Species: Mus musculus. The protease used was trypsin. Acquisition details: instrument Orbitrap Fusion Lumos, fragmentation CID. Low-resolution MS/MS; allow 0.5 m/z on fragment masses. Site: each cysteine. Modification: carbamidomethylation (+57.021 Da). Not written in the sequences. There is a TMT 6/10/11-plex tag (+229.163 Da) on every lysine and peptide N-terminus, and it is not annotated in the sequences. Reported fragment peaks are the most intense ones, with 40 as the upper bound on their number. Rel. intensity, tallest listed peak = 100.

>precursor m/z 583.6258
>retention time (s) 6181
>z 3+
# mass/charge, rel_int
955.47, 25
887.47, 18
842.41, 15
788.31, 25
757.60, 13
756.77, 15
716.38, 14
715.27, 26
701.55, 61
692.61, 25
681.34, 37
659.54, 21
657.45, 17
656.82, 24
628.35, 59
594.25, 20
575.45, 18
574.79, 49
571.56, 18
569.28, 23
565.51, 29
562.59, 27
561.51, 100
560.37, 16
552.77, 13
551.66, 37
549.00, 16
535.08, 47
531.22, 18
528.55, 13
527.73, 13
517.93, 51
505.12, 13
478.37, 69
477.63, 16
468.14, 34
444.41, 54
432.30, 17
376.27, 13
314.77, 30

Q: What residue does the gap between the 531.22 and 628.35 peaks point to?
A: Difference 97.13, in line with proline (P) (residue mass 97.05).

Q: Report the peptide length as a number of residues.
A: 14 amino acid residues.

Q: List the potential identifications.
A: SDQVEVFSPPGSDR
How sure: high, 99%
Next best: none found

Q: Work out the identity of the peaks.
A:
531.22,y5
628.35,y6
314.77,y6 2+
715.27,y7
432.30,b2
560.37,b3
788.31,b5
887.47,b6
444.41,b6 2+
517.93,b7 2+
561.51,b8 2+
659.54,y12 2+ or b4
716.38,y7 13C

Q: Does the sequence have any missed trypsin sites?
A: Missed cleavages: none.

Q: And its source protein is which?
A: Collagen alpha-2(VI) chain (Col6a2, Q02788), residues 117 to 130.

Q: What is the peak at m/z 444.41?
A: Peak at m/z 444.41, assigned b6 2+: the first 6 residues (SDQVEV), charge 2+.